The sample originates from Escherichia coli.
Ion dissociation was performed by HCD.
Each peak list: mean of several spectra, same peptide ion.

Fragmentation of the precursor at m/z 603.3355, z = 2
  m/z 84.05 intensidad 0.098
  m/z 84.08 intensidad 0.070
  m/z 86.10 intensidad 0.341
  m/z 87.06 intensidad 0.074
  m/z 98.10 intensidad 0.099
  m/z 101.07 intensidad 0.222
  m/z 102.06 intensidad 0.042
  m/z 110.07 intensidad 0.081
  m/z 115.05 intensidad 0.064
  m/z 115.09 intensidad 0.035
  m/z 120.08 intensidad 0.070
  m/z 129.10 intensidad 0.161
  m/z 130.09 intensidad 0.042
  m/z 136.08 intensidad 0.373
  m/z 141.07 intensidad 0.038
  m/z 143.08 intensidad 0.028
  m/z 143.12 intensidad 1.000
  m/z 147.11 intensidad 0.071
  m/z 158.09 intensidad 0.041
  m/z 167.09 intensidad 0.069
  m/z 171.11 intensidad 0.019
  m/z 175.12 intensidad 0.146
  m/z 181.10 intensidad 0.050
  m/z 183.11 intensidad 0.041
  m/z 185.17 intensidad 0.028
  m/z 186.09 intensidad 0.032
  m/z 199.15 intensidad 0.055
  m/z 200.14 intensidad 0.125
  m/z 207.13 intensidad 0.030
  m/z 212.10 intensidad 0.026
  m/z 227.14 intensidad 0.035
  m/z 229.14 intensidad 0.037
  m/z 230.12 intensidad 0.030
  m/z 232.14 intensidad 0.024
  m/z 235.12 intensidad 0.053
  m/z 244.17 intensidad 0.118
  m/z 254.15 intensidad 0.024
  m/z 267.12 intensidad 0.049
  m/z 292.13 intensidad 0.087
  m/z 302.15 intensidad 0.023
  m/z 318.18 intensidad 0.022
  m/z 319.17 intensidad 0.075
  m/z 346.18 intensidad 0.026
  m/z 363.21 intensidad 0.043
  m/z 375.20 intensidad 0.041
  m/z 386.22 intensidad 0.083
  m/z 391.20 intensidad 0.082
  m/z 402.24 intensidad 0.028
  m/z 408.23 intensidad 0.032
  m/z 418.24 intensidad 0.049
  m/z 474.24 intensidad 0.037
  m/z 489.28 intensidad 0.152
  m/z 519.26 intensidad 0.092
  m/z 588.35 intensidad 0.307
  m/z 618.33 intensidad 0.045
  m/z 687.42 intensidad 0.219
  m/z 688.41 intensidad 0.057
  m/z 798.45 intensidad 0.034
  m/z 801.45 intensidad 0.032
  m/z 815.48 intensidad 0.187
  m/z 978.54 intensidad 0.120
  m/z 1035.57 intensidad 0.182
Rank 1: (cam)-LGYQVVAVSGR
Reliability: very high
Modified residues: carbamidomethylation on the N-terminus
Formula: C53H88N16O16
Matched intensity: 70%
Species: Escherichia coli
Ion assignments: 84.05 imm(Q-17) | 86.10 imm(L/I) | 101.07 imm(Q) | 136.08 imm(Y) | 143.12 a1 | 158.09 y1-17 | 171.11 b1 | 175.12 y1 | 199.15 VV internal | 200.14 a2 | 232.14 y2 | 292.13 YQ internal | 302.15 y3-17 | 319.17 y3 | 363.21 a3 | 391.20 b3 | 418.24 y4 | 489.28 y5 | 519.26 b4 | 588.35 y6 | 618.33 b5 | 687.42 y7 | 688.41 y7 iso1 | 798.45 y8-17 | 815.48 y8 | 978.54 y9 | 1035.57 y10